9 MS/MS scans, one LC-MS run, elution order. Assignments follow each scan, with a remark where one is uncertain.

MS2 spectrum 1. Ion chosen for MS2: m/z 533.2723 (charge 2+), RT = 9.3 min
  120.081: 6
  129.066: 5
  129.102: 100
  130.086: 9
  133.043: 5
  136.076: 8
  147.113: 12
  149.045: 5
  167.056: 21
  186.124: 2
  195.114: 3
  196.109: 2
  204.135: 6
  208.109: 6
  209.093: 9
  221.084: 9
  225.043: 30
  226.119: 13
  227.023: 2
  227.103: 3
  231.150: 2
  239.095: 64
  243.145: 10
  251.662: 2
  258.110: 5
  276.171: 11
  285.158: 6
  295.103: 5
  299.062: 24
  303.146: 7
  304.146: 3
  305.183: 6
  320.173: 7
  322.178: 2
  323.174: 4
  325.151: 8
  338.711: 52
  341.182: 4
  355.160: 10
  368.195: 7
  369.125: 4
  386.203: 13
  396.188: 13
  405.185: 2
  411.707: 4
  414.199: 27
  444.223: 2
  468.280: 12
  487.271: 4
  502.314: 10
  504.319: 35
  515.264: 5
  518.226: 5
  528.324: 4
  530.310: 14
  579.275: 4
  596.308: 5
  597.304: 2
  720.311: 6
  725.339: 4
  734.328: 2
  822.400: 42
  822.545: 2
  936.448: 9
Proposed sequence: KNPEQYTGK selected as M+1, probability 0.99
Calculated monoisotopic mass: 1063.5298 Da; From protein: Hyaluronidase (A0A8C6VRG8); Location: 237-245
Peak identities: 129.102 = y1-H2O, 130.086 = y1-NH3, 136.076 = Y immonium, 147.113 = y1, 186.124 = y2-H2O, 204.135 = y2, 226.119 = b2-NH3, 243.145 = b2, 305.183 = y3, 323.174 = b3-NH3, 411.707 = y7(2+), 579.275 = y5-NH3, 596.308 = y5, 597.304 = b5, 725.339 = y6, 822.400 = y7, 936.448 = y8

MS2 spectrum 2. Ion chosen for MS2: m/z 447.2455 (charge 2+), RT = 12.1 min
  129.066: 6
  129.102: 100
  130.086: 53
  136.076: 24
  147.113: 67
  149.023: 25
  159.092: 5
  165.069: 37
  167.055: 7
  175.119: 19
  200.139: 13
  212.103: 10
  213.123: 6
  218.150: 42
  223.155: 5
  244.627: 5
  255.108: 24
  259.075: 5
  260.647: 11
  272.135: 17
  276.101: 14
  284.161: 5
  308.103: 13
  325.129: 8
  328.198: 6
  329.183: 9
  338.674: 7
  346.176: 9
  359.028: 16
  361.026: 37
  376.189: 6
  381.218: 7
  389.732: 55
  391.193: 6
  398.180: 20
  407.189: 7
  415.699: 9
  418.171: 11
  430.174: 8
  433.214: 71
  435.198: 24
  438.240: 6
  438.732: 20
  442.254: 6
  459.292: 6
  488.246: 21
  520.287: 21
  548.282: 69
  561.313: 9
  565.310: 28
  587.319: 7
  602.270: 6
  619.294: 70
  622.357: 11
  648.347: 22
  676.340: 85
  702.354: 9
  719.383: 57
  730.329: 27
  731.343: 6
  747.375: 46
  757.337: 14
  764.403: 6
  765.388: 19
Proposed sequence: DRYLQAK, probability 0.99
Calculated monoisotopic mass: 892.4767 Da; Precursor error: -0.2 ppm; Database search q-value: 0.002; From protein: Snake venom metalloproteinase-disintegrin-like mocarhagin (Q10749); Location: 198-204
Peak identities: 129.102 = y1-H2O, 130.086 = y1-NH3, 136.076 = Y immonium, 147.113 = y1, 200.139 = y2-H2O, 218.150 = y2, 255.108 = b2-NH3, 272.135 = b2, 328.198 = y3-H2O, 329.183 = y3-NH3, 338.674 = b5(2+), 381.218 = y6-NH3(2+), 389.732 = y6(2+), 418.171 = b3-NH3, 435.198 = b3, 438.240 = parent-H2O(2+), 438.732 = parent-NH3(2+), 459.292 = y4, 520.287 = a4, 548.282 = b4, 561.313 = internal RYLQ, 622.357 = y5, 648.347 = a5, 676.340 = b5, 719.383 = a6, 747.375 = b6

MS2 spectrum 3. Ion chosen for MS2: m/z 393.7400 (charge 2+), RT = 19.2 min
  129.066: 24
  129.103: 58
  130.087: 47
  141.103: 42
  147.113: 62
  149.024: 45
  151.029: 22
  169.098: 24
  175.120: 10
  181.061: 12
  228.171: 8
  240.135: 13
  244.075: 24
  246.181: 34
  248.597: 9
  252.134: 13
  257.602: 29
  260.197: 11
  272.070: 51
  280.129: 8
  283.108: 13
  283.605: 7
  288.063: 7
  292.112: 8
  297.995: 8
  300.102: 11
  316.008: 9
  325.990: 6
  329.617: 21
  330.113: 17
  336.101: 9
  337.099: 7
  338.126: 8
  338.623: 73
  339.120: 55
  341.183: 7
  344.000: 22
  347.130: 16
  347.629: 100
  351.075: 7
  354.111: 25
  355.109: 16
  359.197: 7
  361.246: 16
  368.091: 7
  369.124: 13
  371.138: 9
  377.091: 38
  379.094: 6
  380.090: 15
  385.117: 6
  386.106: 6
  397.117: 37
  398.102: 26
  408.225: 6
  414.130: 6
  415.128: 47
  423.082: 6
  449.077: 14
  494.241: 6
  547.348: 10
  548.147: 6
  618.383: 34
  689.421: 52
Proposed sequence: QPTVTIK, probability 0.30
Peak identities: 129.103 = y1-H2O, 130.087 = y1-NH3, 147.113 = y1, 260.197 = y2, 361.246 = y3, 408.225 = b4-H2O

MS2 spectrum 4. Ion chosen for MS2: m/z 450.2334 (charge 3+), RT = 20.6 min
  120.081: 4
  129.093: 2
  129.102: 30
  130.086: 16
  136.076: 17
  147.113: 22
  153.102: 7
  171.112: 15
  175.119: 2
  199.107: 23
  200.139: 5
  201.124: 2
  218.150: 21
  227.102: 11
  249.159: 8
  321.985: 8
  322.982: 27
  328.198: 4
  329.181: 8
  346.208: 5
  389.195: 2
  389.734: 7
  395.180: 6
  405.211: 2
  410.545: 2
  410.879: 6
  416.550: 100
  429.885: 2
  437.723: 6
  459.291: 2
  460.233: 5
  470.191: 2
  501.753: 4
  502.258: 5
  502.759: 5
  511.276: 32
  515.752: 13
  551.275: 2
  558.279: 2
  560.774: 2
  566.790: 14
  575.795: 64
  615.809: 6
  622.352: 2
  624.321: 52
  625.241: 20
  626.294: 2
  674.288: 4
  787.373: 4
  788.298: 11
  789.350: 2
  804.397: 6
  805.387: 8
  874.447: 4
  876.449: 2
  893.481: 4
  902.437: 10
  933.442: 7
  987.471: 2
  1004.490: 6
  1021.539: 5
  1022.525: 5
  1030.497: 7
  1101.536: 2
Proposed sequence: TPEQDRYLQAK, probability 0.99
Calculated monoisotopic mass: 1347.6783 Da; Precursor error: +0.1 ppm; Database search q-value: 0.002; From protein: Snake venom metalloproteinase-disintegrin-like mocarhagin (Q10749); Location: 194-204
Peak identities: 129.102 = y1-H2O, 130.086 = y1-NH3, 136.076 = Y immonium, 147.113 = y1, 171.112 = a2, 199.107 = b2, 200.139 = y2-H2O, 201.124 = y2-NH3, 218.150 = y2, 227.102 = internal PE, 328.198 = y3-H2O, 329.181 = y3-NH3, 346.208 = y3, 389.734 = y6(2+), 405.211 = internal YLQ, 416.550 = y10(3+), 459.291 = y4, 470.191 = internal PEQD, 502.759 = y8-NH3(2+), 511.276 = y8(2+), 566.790 = y9-H2O(2+), 575.795 = y9(2+), 615.809 = y10-NH3(2+), 622.352 = y5, 624.321 = y10(2+), 789.350 = internal PEQDRY, 876.449 = y7-NH3, 893.481 = y7, 1021.539 = y8

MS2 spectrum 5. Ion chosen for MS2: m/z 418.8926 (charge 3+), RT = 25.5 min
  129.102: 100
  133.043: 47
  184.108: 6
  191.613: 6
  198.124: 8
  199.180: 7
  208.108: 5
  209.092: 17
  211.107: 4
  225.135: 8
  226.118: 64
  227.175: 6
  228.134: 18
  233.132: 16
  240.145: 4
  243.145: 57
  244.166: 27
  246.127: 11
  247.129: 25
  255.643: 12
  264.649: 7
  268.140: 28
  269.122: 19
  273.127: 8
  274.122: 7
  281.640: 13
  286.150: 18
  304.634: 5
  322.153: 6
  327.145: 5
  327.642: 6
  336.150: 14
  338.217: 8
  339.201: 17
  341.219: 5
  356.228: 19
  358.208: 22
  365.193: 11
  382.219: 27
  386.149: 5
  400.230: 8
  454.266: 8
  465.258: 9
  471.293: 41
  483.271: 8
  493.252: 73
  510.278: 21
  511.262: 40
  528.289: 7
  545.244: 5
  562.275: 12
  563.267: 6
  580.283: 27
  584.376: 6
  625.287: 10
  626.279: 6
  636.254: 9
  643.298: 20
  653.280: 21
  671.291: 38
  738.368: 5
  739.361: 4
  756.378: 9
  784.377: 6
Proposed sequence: ERPQC[Carbamidomethyl]ILNKP, probability 0.99
Calculated monoisotopic mass: 1253.6550 Da; Precursor error: +0.7 ppm; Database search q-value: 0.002
Peak identities: 133.043 = C(cam) immonium, 244.166 = y2, 247.129 = b4-H2O(2+), 268.140 = b2-H2O, 269.122 = b2-NH3, 286.150 = b2, 327.145 = b5-H2O(2+), 336.150 = b5(2+), 341.219 = internal ILN, 356.228 = internal LNK, 358.208 = y3, 365.193 = b3-H2O, 382.219 = internal RPQ, 386.149 = internal PQC[Carbamidomethyl], 454.266 = y4-NH3, 471.293 = y4, 493.252 = b4-H2O, 511.262 = b4, 584.376 = y5, 643.298 = a5, 653.280 = b5-H2O, 671.291 = b5, 756.378 = a6, 784.377 = b6

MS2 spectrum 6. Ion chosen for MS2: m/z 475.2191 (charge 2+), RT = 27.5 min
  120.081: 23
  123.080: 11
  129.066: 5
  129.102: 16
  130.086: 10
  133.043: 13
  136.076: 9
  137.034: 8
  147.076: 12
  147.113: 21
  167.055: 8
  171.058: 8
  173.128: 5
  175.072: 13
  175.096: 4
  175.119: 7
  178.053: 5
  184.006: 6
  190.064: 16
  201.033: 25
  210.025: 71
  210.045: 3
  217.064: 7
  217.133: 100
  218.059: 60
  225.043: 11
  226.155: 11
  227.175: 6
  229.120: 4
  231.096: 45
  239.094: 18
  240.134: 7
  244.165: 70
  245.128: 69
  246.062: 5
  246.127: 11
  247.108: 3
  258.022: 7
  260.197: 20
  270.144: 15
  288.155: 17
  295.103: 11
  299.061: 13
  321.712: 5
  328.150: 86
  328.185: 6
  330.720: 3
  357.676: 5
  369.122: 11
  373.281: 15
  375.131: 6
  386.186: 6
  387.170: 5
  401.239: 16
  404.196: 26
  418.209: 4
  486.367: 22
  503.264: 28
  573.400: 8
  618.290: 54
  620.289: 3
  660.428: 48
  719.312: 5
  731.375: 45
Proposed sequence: GC[Carbamidomethyl]IDVC[Carbamidomethyl]PK selected as M+1, probability 0.99
Calculated monoisotopic mass: 947.4205 Da
Peak identities: 129.102 = y1-H2O, 130.086 = y1-NH3, 133.043 = C(cam) immonium, 147.113 = y1, 190.064 = a2, 218.059 = b2, 226.155 = y2-H2O, 244.165 = y2, 328.185 = internal IDV, 357.676 = y6-NH3(2+), 375.131 = internal DVC[Carbamidomethyl], 386.186 = y3-H2O, 387.170 = y3-NH3, 404.196 = y3, 503.264 = y4, 618.290 = y5, 731.375 = y6

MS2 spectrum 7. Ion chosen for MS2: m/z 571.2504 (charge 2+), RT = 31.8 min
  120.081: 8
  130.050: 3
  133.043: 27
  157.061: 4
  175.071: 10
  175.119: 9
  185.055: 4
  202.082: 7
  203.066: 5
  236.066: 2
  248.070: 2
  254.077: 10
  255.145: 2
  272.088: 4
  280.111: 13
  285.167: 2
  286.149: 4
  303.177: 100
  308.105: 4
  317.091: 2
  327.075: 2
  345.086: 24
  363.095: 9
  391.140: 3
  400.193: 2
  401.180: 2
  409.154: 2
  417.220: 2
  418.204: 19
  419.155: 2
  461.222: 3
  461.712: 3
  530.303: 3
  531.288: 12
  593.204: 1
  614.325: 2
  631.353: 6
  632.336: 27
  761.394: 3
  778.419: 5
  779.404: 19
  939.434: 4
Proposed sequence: DSC[Carbamidomethyl]FTLN[Deamidated]QR, probability 0.99
Calculated monoisotopic mass: 1140.4870 Da; Precursor error: -0.6 ppm; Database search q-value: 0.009
Peak identities: 120.081 = F immonium, 133.043 = C(cam) immonium, 175.071 = a2, 175.119 = y1, 185.055 = b2-H2O, 203.066 = b2, 248.070 = internal SC[Carbamidomethyl], 280.111 = internal C[Carbamidomethyl]F-CO, 285.167 = y2-H2O, 286.149 = y2-NH3, 303.177 = y2, 308.105 = internal C[Carbamidomethyl]F, 345.086 = b3-H2O, 363.095 = b3, 391.140 = internal C[Carbamidomethyl]FT-H2O, 400.193 = y3-H2O, 401.180 = y3-NH3, 409.154 = internal C[Carbamidomethyl]FT, 418.204 = y3, 461.712 = y7-NH3(2+), 531.288 = y4, 593.204 = b5-H2O, 614.325 = y5-H2O, 632.336 = y5, 761.394 = y6-H2O, 779.404 = y6, 939.434 = y7

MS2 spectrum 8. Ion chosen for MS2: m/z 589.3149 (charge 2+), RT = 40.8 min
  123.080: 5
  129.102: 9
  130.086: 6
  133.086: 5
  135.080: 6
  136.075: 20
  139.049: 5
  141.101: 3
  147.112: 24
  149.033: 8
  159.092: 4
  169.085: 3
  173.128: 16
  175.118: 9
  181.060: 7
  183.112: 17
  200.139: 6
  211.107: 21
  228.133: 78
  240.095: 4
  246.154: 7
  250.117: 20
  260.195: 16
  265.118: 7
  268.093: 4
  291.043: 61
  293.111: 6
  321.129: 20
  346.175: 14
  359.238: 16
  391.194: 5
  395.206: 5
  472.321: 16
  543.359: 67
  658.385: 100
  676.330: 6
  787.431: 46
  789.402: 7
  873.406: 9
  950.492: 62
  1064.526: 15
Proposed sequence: INYEN[Deamidated]ALLAR, probability 0.99
Calculated monoisotopic mass: 1176.6139 Da; Precursor error: +1.2 ppm; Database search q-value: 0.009
Peak identities: 136.075 = Y immonium, 175.118 = y1, 200.139 = a2, 211.107 = b2-NH3, 228.133 = b2, 246.154 = y2, 265.118 = internal YE-CO, 293.111 = internal YE, 359.238 = y3, 391.194 = b3, 472.321 = y4, 543.359 = y5, 658.385 = y6, 787.431 = y7, 950.492 = y8, 1064.526 = y9

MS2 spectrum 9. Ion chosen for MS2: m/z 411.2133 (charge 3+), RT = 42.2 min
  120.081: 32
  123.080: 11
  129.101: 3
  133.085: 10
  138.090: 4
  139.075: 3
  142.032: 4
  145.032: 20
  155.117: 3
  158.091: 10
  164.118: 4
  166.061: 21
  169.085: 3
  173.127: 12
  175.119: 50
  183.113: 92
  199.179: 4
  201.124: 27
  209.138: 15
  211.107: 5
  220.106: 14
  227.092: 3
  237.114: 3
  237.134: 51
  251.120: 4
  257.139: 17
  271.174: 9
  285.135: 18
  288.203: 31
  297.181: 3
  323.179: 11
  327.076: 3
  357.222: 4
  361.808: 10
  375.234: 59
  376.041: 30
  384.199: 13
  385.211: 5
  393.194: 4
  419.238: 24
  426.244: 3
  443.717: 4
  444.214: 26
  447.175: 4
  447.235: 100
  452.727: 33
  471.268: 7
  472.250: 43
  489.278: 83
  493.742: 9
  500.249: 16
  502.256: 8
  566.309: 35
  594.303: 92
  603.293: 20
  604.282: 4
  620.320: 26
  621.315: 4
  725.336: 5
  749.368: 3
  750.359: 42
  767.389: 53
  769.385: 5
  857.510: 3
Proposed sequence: EVVHFMNSLR, probability 0.99
Calculated monoisotopic mass: 1230.6179 Da; Precursor error: +0.1 ppm; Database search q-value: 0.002
Peak identities: 120.081 = F immonium, 158.091 = y1-NH3, 175.119 = y1, 201.124 = a2, 209.138 = internal VH-CO, 211.107 = b2-H2O, 237.134 = internal VH, 257.139 = internal HF-CO, 271.174 = y2-NH3, 285.135 = internal HF, 288.203 = y2, 357.222 = y3-H2O, 375.234 = y3, 384.199 = y6(2+), 443.717 = y7-H2O(2+), 444.214 = y7-NH3(2+), 447.235 = b4-H2O, 452.727 = y7(2+), 471.268 = y4-H2O, 472.250 = y4-NH3, 489.278 = y4, 493.742 = y8-NH3(2+), 502.256 = y8(2+), 594.303 = b5-H2O, 603.293 = y5-NH3, 620.320 = y5, 725.336 = b6-H2O, 749.368 = y6-H2O, 750.359 = y6-NH3, 767.389 = y6

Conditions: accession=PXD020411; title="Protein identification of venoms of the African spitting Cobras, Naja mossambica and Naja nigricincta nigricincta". Organisms in this study: Naja mossambica and Naja nigricincta nigricincta. Sample details: material: venom; extract: unstained SDS-PAGE, in-gel trypsin digestion; method: DDA re-run with precursor exclusion list. Peptides were produced with trypsin as the protease.